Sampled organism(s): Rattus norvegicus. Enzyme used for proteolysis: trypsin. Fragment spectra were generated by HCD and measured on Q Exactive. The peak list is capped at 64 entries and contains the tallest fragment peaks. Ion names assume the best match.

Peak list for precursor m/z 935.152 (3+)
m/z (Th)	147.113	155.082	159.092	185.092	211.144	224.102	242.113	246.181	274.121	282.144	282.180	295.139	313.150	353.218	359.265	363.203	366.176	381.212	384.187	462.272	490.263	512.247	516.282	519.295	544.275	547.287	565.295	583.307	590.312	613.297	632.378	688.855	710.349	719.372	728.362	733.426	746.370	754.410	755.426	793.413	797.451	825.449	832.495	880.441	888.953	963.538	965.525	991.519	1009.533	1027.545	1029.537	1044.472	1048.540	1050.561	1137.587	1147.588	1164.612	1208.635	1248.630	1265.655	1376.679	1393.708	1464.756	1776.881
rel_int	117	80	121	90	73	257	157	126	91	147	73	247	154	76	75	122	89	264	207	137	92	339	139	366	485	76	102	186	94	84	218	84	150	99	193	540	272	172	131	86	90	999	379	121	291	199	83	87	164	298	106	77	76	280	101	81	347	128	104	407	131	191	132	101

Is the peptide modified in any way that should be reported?
No.

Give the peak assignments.
147.113: y1, 155.082: int(PG), 185.092: b2-H2O, 211.144: int(PL), 224.102: int(PGS-H2O), 242.113: int(PGS), 246.181: y2, 274.121: int(LGC), 282.144: b3-H2O, 282.180: int(PLA), 313.150: int(APGS), 359.265: y3, 381.212: int(PPSV), 384.187: int(PGSAA), 462.272: y4, 512.247: int(PGSAAQ), 519.295: y5, 544.275: int(PPSVY), 565.295: b6-H2O, 583.307: b6, 632.378: y6, 688.855: y13-NH3^2, 728.362: b7-H2O, 733.426: y7, 746.370: b7, 832.495: y8, 880.441: y18-NH3^2, 888.953: y18^2, 963.538: y9, 1009.533: b10-H2O, 1027.545: b10, 1029.537: y21^2, 1050.561: y10, 1147.588: y11-NH3, 1164.612: y11, 1248.630: y12-NH3, 1265.655: y12, 1376.679: y13-NH3, 1393.708: y13, 1464.756: y14, 1776.881: y18

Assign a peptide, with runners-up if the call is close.
TTPPSVYPLAPGSAAQTNSMVTLGCLVK - 99%